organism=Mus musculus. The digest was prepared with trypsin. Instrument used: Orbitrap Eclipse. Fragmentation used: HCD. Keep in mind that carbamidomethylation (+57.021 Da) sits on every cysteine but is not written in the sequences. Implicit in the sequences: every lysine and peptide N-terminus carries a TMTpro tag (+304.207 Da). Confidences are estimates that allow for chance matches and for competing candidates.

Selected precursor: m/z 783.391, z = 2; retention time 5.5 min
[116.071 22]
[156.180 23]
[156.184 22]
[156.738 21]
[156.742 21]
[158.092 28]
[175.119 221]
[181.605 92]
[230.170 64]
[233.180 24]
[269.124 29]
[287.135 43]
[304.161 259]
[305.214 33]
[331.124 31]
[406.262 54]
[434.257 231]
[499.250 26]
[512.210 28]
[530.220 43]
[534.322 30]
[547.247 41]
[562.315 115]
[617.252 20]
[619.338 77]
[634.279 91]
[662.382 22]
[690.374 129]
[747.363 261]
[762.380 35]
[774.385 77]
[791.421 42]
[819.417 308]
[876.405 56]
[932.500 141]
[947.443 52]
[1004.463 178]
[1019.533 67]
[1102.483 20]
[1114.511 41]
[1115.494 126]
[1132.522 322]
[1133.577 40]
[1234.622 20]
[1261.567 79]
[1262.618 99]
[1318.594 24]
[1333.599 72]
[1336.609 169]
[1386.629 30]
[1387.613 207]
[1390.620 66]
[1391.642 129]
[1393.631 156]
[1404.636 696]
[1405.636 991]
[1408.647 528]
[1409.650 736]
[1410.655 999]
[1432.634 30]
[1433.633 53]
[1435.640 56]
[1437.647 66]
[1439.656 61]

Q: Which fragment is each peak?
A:
m/z 175.119: y1
m/z 304.161: y2
m/z 547.247: y4
m/z 634.279: y5
m/z 747.363: y6
m/z 876.405: y7
m/z 947.443: y8
m/z 1004.463: y9
m/z 1132.522: y10
m/z 434.257: b1
m/z 562.315: b2
m/z 619.338: b3
m/z 690.374: b4
m/z 819.417: b5
m/z 932.500: b6
m/z 1019.533: b7
m/z 1133.577: b8
m/z 1262.618: b9
m/z 158.092: y1-17
m/z 287.135: y2-17
m/z 530.220: y4-17
m/z 617.252: y5-17
m/z 1114.511: y10-18
m/z 1115.494: y10-17
m/z 406.262: a1
m/z 534.322: a2
m/z 662.382: a4
m/z 791.421: a5
m/z 1234.622: a9
m/z 774.385: parent-18^2+
m/z 331.124: int(SNE)
m/z 305.214: tag ion

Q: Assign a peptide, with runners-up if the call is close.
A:
  EQGAELSNEER 99%

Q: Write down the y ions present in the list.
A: y1, y2, y4, y5, y6, y7, y8, y9 and y10.

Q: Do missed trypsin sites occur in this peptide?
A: None were missed.